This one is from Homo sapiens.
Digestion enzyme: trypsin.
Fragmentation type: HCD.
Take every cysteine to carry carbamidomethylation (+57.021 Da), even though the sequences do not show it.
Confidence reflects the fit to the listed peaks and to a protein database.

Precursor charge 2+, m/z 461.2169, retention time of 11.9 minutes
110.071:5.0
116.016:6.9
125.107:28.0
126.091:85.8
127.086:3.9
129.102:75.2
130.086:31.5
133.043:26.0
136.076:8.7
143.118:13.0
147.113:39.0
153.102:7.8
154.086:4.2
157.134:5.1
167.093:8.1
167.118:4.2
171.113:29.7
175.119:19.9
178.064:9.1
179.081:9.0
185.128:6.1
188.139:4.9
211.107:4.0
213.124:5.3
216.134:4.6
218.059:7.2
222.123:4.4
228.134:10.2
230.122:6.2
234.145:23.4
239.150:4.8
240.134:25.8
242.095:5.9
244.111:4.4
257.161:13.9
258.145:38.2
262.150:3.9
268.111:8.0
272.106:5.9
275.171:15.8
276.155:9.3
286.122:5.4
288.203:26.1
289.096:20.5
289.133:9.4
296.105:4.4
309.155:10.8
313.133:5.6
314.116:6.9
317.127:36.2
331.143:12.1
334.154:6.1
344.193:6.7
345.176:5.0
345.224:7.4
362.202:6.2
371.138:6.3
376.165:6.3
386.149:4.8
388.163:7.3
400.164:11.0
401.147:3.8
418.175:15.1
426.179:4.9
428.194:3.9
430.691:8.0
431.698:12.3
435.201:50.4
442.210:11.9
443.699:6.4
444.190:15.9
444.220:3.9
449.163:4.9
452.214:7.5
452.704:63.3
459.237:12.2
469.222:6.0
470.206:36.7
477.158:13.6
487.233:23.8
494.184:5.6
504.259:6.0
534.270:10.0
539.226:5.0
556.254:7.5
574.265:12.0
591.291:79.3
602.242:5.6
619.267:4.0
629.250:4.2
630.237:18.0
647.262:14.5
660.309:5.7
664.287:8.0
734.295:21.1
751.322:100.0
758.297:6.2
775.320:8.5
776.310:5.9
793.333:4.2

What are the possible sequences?
(+42.01)-KCGVCQK (99%)

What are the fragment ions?
129.102	y1-H2O
130.086	y1-NH3
133.043	imm. C(cam)
143.118	a1
147.113	y1
171.113	b1
218.059	int. CG
257.161	y2-H2O
258.145	y2-NH3
275.171	y2
289.096	int. CQ
313.133	b2-H2O
314.116	b2-NH3
317.127	int. CGV
331.143	b2
371.138	b3-NH3
376.165	y6 2+
388.163	b3
418.175	y3-NH3
435.201	y3
452.214	prec-H2O 2+
452.704	prec-NH3 2+
459.237	a4
469.222	b4-H2O
470.206	b4-NH3
477.158	int. CGVC
487.233	b4
534.270	y4
574.265	y5-NH3
591.291	y5
619.267	a5
629.250	b5-H2O
630.237	b5-NH3
647.262	b5
734.295	y6-NH3
751.322	y6
758.297	b6-NH3
775.320	b6

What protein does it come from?
Cysteine and glycine-rich protein 1 (CSRP1, P21291), residues 9 to 15.

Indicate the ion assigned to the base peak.
Ion: y6. m/z: 751.322. Corresponds to the last 6 residues (CGVCQK), charge 1+.

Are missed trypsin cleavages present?
1 left uncut: after K1.

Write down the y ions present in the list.
y1, y2, y3, y4, y5 and y6.